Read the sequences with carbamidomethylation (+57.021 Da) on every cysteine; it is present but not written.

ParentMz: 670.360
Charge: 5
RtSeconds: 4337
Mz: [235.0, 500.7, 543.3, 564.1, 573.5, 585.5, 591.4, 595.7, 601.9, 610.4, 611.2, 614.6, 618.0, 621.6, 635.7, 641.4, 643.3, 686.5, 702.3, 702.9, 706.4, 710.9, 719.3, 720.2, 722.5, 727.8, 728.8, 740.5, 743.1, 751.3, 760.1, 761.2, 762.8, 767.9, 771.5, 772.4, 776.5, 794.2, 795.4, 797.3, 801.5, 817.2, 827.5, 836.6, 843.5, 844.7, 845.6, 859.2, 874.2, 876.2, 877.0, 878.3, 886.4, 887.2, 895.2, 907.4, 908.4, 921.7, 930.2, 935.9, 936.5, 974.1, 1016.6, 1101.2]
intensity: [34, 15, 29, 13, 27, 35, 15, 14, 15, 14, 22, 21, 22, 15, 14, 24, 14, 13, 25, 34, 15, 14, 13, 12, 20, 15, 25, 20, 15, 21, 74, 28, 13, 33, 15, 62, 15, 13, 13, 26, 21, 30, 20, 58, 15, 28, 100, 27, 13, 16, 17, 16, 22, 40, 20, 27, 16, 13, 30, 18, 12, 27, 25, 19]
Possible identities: {"YVEKTTPGEKKVLQDLDSPALKSYNPKAVE": "fairly confident, 90%"}
Calculated monoisotopic mass: 3346.7660 Da
Matched intensity: 19%
Cleavages seen: 7 of 29
Source protein: Valine--tRNA ligase (vas2, O75005)
Position in protein: 74-103
Taxon: Schizosaccharomyces pombe
Observed mass: 3346.764 Da
Peaks accounted for:
760.1	y14^2
235.0	a2
543.3	y5
907.4	y8
859.2	b15^2
1016.6	b18^2
801.5	b14^2 or b7-H2O
722.5	b6
908.4	y8+i
874.2	y16^2

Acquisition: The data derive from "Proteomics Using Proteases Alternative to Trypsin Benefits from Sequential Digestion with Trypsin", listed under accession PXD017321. Species: Schizosaccharomyces pombe OY26. Cells lysed in RIPA with protease inhibitors, short in-gel run on 4-12% Bis-Tris gel, reduction/alkylation, in-gel digestion (AspN or GluC, 16 h), C18 StageTip desalting; nanoLC C18 110 min gradient, Orbitrap Elite, top-20 CID in ion trap. Proteins were proteolysed with Glu-C. Spectra from LTQ Orbitrap Elite, fragmentation method CID. Fragment tolerance: 0.5 m/z.